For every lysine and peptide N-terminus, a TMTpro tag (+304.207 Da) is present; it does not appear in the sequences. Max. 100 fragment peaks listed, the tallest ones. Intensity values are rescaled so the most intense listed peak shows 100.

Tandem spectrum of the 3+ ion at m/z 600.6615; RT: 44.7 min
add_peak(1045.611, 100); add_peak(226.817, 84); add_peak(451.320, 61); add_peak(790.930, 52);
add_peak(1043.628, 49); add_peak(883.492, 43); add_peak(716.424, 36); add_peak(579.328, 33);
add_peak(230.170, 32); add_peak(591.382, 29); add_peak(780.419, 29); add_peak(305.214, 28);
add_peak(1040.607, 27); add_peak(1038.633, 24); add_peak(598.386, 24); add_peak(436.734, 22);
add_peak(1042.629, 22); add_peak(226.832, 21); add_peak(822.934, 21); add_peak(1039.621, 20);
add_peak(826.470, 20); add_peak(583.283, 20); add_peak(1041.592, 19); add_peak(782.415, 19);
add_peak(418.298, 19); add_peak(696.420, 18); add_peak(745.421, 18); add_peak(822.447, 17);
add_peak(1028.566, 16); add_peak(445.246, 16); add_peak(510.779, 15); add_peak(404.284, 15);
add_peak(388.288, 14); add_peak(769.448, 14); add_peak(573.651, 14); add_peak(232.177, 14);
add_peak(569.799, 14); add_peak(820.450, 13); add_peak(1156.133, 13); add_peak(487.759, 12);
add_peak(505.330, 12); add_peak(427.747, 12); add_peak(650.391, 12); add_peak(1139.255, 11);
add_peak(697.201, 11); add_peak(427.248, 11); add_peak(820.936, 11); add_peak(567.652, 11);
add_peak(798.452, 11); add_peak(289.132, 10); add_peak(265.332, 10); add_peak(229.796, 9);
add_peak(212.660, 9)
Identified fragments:
451.320	y_1 +K
598.386	y_2 +F
769.448	y_4 +GN
826.470	y_5 +G
883.492	y_6 +G
510.779	y_7++ +H
418.298	b_1 +L
780.419	b_4 +M[Oxidation]TN
487.759	b_6++ +HG
716.424	b_4-CH4SO
579.328	p-CH4SO+++
305.214	intact tag
Sequence: LM[Oxidation]TNHGGGNFK - very strong, 99%
Mods: oxidation on M2; Explained intensity: 28%; Bond coverage: 7 of 10; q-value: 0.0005; Order not shown by the fragments: M2-N4, G8-N9

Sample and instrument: Proteins were subjected to digestion with trypsin. Recorded on Orbitrap Fusion Lumos.